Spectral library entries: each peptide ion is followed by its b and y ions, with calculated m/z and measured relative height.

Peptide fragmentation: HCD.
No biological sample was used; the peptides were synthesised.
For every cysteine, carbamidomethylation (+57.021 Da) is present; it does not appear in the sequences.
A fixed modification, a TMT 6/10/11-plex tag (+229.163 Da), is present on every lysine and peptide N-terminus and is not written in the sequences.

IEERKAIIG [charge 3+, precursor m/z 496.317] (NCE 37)
189.1234	24	y2
302.2074	3	y3
343.2543	27	b1
379.2239	11	b4++
443.8054	21	y6++
472.2969	70	b2
508.3267	100	y7++
557.8528	7	b5++
572.8480	29	y8++
593.3714	3	b6++
601.3395	19	b3
730.5024	4	y5
757.4406	3	b4

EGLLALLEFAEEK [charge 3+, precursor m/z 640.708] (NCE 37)
376.2757	42	y1
416.2343	3	b2
505.3183	40	y2
529.3184	17	b3
634.3609	56	y3
642.4024	38	b4
705.3980	43	y4
713.4395	100	b5
826.5236	99	b6
852.4664	25	y5
939.6076	18	b7
981.5090	14	y6
1068.6503	24	b8
1094.5931	3	y7

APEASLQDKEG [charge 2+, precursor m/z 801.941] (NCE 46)
301.2073	100	b1
398.2601	7	b2
527.3027	36	b3
562.3398	60	y3
598.3398	16	b4
677.3668	19	y4
685.3718	21	b5
798.4559	7	b6
805.4253	10	y5
918.5094	5	y6
1005.5414	4	y7
1041.5414	5	b8

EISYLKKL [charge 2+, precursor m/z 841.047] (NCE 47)
359.2128	100	b1
472.2969	29	b2
489.3598	17	y2
559.3289	45	b3
722.3922	23	b4
835.4763	11	b5
846.6177	8	y3
959.7018	5	y4
1122.7651	2	y5
1192.7341	2	b6
1209.7971	4	y6
1322.8812	1	y7

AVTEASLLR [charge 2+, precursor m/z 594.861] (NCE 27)
175.1190	100	y1
288.2030	5	y2
301.2073	45	b1
400.2757	34	b2
501.3234	13	b3
559.3562	78	y5
630.3660	65	b4
701.4031	18	b5
788.4351	53	b6
789.4465	47	y7
888.5149	51	y8
901.5192	65	b7
1014.6033	61	b8

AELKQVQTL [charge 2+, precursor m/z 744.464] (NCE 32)
132.1019	2	y1
233.1496	3	y2
301.2073	11	b1
361.2082	3	y3
430.2499	16	b2
450.7996	13	b4++
514.8289	36	b5++
543.3340	7	b3
564.3631	55	b6++
628.3923	100	b7++
678.9162	49	b8++
900.5919	3	b4
945.5930	6	y6
1028.6505	5	b5
1058.6771	6	y7
1127.7189	7	b6
1187.7197	6	y8
1255.7775	2	b7

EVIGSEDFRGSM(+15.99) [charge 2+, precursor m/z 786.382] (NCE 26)
166.0532	4	y1
253.0853	2	y2
310.1067	4	y3
359.2128	16	b1
458.2812	20	b2
571.3653	16	b3
613.2762	63	y5
628.3867	3	b4
631.8326	16	b9++
703.8593	6	b11++
715.4188	3	b5
728.3032	4	y6
844.4614	9	b6
959.4883	100	b7
1001.3993	17	y9
1106.5568	4	b8
1114.4834	13	y10
1213.5518	12	y11

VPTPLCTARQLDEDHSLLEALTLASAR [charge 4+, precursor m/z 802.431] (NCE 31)
175.1190	13	y1
329.2386	25	b1
333.1881	9	y3
404.2252	22	y4
517.3093	22	y5
527.3391	4	b3
613.3499	4	b9++
618.3569	59	y6
655.0016	49	b15+++
684.0123	100	b16+++
691.3936	8	y13++
713.3782	7	y19+++
721.7070	50	b17+++
731.4410	57	y7
733.9212	5	b11++
748.9070	7	y14++
759.4017	54	b18+++
791.4346	41	b12++
813.4283	8	y15++
826.0950	64	b20+++
855.9559	20	b13++
863.7897	14	b21+++
897.5065	11	b6
913.4694	68	b14++
931.5208	88	y9
958.8459	7	b24+++
960.1624	9	y26+++
981.9989	11	b15++
1044.6047	66	y10
1157.6888	30	y11
1244.7208	22	y12

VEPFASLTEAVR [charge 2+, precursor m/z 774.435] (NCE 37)
175.1190	43	y1
274.1874	3	y2
329.2386	53	b1
345.2245	25	y3
458.2812	84	b2
474.2671	4	y4
555.3340	5	b3
575.3148	6	y5
688.3988	5	y6
702.4024	13	b4
773.4395	19	b5
775.4308	11	y7
846.4680	12	y8
860.4716	20	b6
973.5556	10	b7
993.5364	7	y9
1074.6033	7	b8
1090.5891	100	y10
1203.6459	11	b9
1219.6317	40	y11
1274.6830	10	b10
1373.7513	9	b11

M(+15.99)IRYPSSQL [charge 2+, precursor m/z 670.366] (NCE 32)
132.1019	7	y1
260.1605	20	y2
347.1925	11	y3
377.2056	24	b1
405.2307	13	b4++
453.7571	5	b5++
482.2665	5	y8++
490.2897	9	b2
497.2731	14	b6++
531.2773	50	y5
540.7891	18	b7++
604.8184	100	b8++
646.3908	11	b3
694.3406	20	y6
809.4541	5	b4
850.4418	14	y7
963.5258	25	y8

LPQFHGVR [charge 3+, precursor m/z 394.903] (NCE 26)
175.1190	16	y1
234.6375	66	y4++
274.1874	5	y2
308.1717	16	y5++
331.2088	100	y3
343.2543	78	b1
420.7274	23	y7++
426.7501	10	b5++
440.3070	6	b2
455.2608	7	b6++
468.2677	88	y4
504.7950	2	b7++
568.3656	76	b3
615.3362	38	y5
715.4340	38	b4
743.3947	4	y6
840.4475	3	y7

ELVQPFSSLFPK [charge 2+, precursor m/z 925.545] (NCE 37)
359.2128	34	b1
376.2757	12	y1
472.2969	46	b2
473.3285	100	y2
571.3653	50	b3
620.3969	22	y3
699.4238	62	b4
733.4810	5	y4
796.4766	2	b5
820.5130	6	y5
907.5450	7	y6
943.5450	4	b6
1030.5770	4	b7
1054.6134	3	y7
1117.6091	7	b8
1151.6663	24	y8
1230.6931	6	b9
1279.7247	4	y9
1377.7616	7	b10
1378.7932	4	y10
1491.8773	1	y11